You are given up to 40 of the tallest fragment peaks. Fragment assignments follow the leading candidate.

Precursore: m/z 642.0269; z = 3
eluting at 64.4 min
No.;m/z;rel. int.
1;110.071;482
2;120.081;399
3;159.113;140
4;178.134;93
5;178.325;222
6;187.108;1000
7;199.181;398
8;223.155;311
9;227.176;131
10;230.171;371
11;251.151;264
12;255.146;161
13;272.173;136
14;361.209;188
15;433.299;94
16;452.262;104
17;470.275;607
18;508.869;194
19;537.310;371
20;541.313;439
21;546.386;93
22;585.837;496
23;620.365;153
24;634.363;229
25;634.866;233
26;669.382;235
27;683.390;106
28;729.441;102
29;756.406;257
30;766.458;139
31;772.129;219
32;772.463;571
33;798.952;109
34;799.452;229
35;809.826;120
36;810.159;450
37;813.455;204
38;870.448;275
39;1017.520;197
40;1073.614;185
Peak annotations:
187.11  y2
361.21  b1
1073.61  b5
537.31  b5(2+)
585.84  b6(2+)
634.36  b7(2+)
230.17  cleaved tag
634.87  b7(2+) iso1
Putative peptide: [TMT6plex]-MPEK[TMT6plex]EPPPPYLPA, probability 0.99
Elemental formula: C85[13C]8H144N16[15N]2O23S
Error: +0.4 ppm
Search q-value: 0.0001
Protein's organism: Homo sapiens
Order not fixed by the main ion series: P2-E5, P8-L11, P12-A13

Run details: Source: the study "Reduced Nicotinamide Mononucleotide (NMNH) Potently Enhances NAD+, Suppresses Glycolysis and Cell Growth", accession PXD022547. Organism of origin: Homo sapiens. The sample: material: cultured cells. The enzyme used for digestion was trypsin. Peptides were fragmented with HCD and the spectra were recorded on Orbitrap Fusion Lumos.